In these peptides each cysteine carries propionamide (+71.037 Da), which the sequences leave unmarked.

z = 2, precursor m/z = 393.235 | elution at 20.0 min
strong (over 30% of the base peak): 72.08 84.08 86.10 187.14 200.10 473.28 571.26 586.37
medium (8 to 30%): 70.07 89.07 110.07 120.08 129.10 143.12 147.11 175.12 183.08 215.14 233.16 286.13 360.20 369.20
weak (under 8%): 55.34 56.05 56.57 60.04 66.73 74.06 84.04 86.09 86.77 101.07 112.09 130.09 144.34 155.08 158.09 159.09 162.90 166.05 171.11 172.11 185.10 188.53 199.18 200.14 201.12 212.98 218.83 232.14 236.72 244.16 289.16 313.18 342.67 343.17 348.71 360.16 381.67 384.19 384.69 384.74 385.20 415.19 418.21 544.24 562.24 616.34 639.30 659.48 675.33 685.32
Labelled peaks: 175.12 = y1 | 232.14 = y2 | 289.16 = y3 | 360.20 = y4 | 473.28 = y5 | 586.37 = y6 | 200.10 = b2 | 313.18 = b3 | 158.09 = y1-NH3 | 343.17 = y4-NH3 | 183.08 = b2-NH3 | 172.11 = a2 | 84.04 = Q-NH3 immonium | 86.10 = L/I immonium | 101.07 = Q immonium | 112.09 = R-NH3 immonium
Proposed sequence: AQILAGGR
Assignment confidence: firm
Competing matches: none
PTMs: none
Matched intensity: 35%
Bonds covered: 6 of 7
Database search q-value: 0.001
Observed mass: 784.455 Da

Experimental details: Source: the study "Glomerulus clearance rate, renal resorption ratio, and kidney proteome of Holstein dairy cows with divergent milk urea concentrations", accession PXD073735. The sample under study is from Bos taurus. Digestion of the proteins employed trypsin. For these measurements the instrument was Q Exactive HF.